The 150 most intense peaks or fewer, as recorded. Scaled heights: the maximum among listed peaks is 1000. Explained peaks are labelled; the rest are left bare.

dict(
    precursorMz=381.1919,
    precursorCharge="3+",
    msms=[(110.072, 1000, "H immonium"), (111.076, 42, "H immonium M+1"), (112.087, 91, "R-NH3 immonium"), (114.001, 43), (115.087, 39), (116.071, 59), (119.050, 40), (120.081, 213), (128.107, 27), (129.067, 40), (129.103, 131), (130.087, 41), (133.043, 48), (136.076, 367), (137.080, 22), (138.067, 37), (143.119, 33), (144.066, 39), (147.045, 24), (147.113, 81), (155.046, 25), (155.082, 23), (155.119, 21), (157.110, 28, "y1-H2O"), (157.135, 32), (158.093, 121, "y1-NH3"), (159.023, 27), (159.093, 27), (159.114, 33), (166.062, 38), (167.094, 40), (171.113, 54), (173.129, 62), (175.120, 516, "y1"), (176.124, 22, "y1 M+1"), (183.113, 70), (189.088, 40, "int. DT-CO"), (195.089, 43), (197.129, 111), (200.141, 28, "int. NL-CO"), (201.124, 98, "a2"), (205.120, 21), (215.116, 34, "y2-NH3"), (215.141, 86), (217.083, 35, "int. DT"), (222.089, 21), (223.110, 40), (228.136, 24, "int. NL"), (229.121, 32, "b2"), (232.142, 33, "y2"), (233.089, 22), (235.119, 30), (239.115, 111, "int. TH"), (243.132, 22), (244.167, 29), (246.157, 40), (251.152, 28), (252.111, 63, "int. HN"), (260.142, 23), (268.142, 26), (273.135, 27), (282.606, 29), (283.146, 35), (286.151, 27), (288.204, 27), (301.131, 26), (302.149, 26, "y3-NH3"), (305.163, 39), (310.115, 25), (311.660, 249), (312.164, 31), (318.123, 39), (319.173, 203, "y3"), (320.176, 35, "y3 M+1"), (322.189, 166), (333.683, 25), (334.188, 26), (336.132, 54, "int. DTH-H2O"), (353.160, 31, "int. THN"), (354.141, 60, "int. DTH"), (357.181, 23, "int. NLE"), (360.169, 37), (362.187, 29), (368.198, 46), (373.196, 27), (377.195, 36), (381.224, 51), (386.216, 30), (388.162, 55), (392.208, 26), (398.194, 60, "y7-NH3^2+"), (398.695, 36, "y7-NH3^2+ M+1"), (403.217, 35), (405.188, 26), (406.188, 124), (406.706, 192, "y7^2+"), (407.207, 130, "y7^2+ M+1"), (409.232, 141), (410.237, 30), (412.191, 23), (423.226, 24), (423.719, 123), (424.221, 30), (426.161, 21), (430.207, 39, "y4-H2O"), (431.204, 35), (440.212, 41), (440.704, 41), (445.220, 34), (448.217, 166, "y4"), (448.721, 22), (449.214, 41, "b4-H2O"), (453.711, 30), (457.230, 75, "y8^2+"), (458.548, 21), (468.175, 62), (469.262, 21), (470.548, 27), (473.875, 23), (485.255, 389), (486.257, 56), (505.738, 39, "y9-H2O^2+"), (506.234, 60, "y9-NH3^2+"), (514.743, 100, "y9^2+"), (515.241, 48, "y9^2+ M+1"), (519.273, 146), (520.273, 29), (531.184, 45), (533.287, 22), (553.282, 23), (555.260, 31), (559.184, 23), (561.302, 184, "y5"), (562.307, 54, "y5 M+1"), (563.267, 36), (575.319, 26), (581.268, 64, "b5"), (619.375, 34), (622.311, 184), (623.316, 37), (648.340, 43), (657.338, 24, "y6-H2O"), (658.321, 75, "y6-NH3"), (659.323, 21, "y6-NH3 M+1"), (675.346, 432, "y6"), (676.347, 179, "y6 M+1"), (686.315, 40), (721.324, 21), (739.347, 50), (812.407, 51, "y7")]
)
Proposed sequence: LDTHNLESGR
Posterior probability: 99%
Other contenders: none in contention
PTMs: none
Monoisotopic mass: 1140.5523 Da
Order not fixed by the main ion series: none

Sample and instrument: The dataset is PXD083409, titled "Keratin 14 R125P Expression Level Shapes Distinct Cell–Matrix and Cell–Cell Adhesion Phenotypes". The sample derives from Homo sapiens. Conditions of this sample: material: integrin adhesion complexes from keratinocytes; time: 72 h culture; extract: DTBP-crosslinked integrin adhesion complex isolation, in-gel trypsin digestion. The protease here was trypsin. The data come from Q Exactive HF.